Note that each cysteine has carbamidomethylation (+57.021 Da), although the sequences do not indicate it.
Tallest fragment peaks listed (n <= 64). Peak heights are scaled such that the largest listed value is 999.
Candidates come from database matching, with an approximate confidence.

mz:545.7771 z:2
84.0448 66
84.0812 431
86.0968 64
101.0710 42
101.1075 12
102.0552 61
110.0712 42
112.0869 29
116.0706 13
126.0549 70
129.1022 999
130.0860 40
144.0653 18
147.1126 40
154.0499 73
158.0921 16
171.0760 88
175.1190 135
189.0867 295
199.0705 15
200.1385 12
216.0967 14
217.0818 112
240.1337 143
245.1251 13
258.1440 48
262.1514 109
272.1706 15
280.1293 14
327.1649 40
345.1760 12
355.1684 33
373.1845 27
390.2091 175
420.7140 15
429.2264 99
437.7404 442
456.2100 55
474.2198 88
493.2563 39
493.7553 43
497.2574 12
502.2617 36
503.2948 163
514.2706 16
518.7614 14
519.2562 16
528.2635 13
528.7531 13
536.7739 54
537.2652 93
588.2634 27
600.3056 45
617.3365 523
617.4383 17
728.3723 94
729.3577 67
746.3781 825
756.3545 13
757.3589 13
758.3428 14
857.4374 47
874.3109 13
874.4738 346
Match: SEKENLQSR (prob. 0.99)
Calculated mass: 1089.5415 Da
Intensity explained: 75%
Bonds covered: 8 of 8
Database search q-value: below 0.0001
From protein: GOLIM4 (MEDL_21314, A0A8S3RPS2)
Position in protein: 61-69
Species: Mytilus edulis
Observed mass: 1089.540 Da
Order not shown by the fragments: none
Annotation: 746.3781 y6 | 617.3365 y5 | 437.7404 y7²⁺ | 84.0812 immonium K-NH3 | 874.4738 y7 | 189.0867 a2 | 390.2091 y3 | 503.2948 y4 | 240.1337 EK-H2O internal | 175.1190 y1 | 217.0818 b2 | 262.1514 y2 | 429.2264 y7-NH3²⁺ | 728.3723 y6-H2O | 537.2652 precursor-NH3²⁺ | 474.2198 b4 | 729.3577 y6-NH3 | 84.0448 immonium E-H2O | 86.0968 immonium L/I | 102.0552 immonium E | 456.2100 b4-H2O | 536.7739 precursor-H2O²⁺ | 258.1440 EK internal | 600.3056 y5-NH3 | 493.7553 y8-H2O²⁺ isotope | 101.0710 immonium Q | 327.1649 b3-H2O | 493.2563 y8-H2O²⁺ | 502.2617 y8²⁺ | 112.0869 immonium R-NH3 | 588.2634 b5 | 373.1845 y3-NH3 | 158.0921 y1-NH3 | 199.0705 b2-H2O | 216.0967 QS internal | 245.1251 y2-NH3 | 101.1075 immonium K | 345.1760 b3

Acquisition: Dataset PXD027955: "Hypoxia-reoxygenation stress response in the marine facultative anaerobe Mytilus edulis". Species of origin: Mytilus edulis. Recorded for this sample: material: digestive gland mitochondria; extract: phosphoprotein enrichment; treatment: hypoxia-reoxygenation (10 min anoxia, 15 min reoxygenation). Cleaved with trypsin. Instrument of acquisition: Q Exactive.